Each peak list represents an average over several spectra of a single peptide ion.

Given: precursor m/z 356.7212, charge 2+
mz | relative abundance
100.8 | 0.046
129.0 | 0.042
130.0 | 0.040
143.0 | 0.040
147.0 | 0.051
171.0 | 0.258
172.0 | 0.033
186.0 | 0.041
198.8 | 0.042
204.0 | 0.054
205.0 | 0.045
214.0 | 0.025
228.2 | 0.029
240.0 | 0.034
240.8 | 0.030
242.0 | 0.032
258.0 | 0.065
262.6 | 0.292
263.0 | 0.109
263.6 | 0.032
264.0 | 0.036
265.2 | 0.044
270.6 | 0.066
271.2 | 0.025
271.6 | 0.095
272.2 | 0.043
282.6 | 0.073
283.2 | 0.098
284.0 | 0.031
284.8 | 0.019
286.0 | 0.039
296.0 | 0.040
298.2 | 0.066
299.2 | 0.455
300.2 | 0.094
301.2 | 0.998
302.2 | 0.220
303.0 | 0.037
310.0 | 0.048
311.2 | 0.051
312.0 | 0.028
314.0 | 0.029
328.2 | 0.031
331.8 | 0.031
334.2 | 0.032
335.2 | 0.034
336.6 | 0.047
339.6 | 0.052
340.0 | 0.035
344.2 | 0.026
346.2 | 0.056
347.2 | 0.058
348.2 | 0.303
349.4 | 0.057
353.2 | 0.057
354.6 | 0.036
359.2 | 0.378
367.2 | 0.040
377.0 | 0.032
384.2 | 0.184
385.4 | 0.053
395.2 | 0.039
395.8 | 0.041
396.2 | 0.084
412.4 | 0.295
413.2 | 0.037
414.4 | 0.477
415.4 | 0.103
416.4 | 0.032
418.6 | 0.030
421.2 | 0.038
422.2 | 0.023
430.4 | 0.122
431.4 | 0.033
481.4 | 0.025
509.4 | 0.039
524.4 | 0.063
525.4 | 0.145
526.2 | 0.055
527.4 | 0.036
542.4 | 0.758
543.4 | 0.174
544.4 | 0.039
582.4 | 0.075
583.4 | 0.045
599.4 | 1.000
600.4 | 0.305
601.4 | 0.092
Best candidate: IGQIPGK [0.99]
Mods: none
Molecular formula: C32H57N9O9
Backbone bonds with an ion: 5 of 6
Residues whose order the peaks leave open: G6-K7
Peak assignments: {"a3": 271.2, "y3-H2O": 283.2, "b3": 299.2, "y3": 301.2, "precursor-H2O^2": 348.2, "b4": 412.4, "b4 13C": 413.2, "y4": 414.4, "y4 13C": 415.4, "b5": 509.4, "y5-NH3": 525.4, "y5": 542.4, "y5 13C": 543.4, "y6-NH3": 582.4, "y6": 599.4, "y6 13C": 600.4}

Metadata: The sample was sourced from Danio rerio. The technique used to fragment the peptides was CID. MS2 resolution: low (0.5 m/z tolerance).